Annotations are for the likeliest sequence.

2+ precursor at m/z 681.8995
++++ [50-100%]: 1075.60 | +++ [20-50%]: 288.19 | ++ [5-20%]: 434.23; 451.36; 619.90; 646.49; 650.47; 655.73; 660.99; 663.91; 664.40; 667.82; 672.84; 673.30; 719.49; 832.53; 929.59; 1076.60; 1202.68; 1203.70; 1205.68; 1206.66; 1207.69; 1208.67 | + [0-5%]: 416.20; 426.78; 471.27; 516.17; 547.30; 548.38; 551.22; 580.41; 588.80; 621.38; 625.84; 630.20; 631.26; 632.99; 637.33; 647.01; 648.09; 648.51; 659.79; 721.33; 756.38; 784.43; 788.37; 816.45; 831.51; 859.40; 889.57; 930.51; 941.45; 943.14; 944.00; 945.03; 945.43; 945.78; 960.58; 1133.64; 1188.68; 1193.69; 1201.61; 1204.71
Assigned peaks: 288.19 is y2 | 816.45 is y8 | 929.59 is y9 | 434.23 is b1 | 547.30 is b2 | 648.51 is b3 | 719.49 is b4 | 832.53 is b5 | 889.57 is b6 | 960.58 is b7 | 1075.60 is b8 | 1188.68 is b9 | 672.84 is p-H2O²⁺ | 930.51 is y9+i | 1076.60 is b8+i
Top hit: [TMTpro]-ELTALGADLR (0.99)
Monoisotopic mass: 1361.7839 Da | Precursor error: +0.4 ppm | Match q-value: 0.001 | Protein's organism: Streptomyces formicae | Residues whose order the peaks leave open: none

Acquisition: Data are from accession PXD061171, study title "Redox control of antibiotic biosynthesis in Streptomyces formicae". The sample was sourced from Streptomyces formicae. The sample: material: whole-cell biomass; medium: SFM agar; time: 5 days growth. Digestion of the proteins employed trypsin. MS2 spectra: CID, acquired on Orbitrap Eclipse. Fragment m/z values are accurate only to about 0.5.